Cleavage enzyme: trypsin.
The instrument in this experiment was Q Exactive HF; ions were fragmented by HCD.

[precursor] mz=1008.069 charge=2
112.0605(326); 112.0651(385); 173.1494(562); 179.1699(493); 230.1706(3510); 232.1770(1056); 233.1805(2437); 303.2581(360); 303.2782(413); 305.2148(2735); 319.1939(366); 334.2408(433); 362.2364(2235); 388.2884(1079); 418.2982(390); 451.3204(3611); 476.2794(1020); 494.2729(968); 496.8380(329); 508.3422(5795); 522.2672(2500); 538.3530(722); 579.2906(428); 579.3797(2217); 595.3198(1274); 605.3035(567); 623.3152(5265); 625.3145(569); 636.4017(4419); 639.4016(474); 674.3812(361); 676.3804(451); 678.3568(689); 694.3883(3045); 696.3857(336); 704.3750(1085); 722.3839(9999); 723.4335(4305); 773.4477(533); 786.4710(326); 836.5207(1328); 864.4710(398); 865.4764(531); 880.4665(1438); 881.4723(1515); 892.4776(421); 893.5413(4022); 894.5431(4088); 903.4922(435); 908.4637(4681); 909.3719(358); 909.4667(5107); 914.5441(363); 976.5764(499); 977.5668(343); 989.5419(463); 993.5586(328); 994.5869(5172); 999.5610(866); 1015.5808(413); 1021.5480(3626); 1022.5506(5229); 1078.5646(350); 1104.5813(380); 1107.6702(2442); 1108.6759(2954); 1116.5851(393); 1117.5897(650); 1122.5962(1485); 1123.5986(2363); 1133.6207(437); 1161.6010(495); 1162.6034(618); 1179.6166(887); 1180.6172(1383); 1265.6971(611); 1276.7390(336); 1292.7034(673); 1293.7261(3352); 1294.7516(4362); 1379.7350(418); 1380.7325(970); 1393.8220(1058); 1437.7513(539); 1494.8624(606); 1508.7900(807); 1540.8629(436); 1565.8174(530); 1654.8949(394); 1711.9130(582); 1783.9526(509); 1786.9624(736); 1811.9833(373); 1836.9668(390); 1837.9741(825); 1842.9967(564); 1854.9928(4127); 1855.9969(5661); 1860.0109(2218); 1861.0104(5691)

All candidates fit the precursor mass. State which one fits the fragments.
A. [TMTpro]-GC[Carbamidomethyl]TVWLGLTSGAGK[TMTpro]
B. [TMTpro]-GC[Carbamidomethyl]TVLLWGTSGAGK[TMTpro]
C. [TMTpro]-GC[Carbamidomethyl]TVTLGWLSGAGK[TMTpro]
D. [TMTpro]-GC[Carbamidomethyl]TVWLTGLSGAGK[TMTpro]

D, which is [TMTpro]-GC[Carbamidomethyl]TVWLTGLSGAGK[TMTpro]. Per candidate, the matched b and y ions number 17 for A, 12 for B, 14 for C and 19 for D.

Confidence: 0.99
Interpreted peaks: cleaved tag = 305.2148, a(1) = 334.2408, b(1) = 362.2364, y(1) = 451.3204, a(2) = 494.2729, y(2) = 508.3422, b(2) = 522.2672, y(3) = 579.3797, a(3) = 595.3198, b(3)-H2O = 605.3035, b(3) = 623.3152, y(4) = 636.4017, a(4) = 694.3883, b(4)-H2O = 704.3750, b(4) = 722.3839, y(5) = 723.4335, y(6) = 836.5207, a(5) = 880.4665, a(5) M+1 = 881.4723, y(7) = 893.5413, y(7) M+1 = 894.5431, b(5) = 908.4637, b(5) M+1 = 909.4667, y(8)-H2O = 976.5764, y(8)-NH3 = 977.5668, a(6) = 993.5586, y(8) = 994.5869, p-NH3^2 = 999.5610, b(6) = 1021.5480, b(7)-H2O = 1104.5813, y(9) = 1107.6702, y(9) M+1 = 1108.6759, b(7) = 1122.5962, b(8)-H2O = 1161.6010, b(8)-H2O M+1 = 1162.6034, b(8) = 1179.6166, b(9) = 1292.7034, b(10) = 1379.7350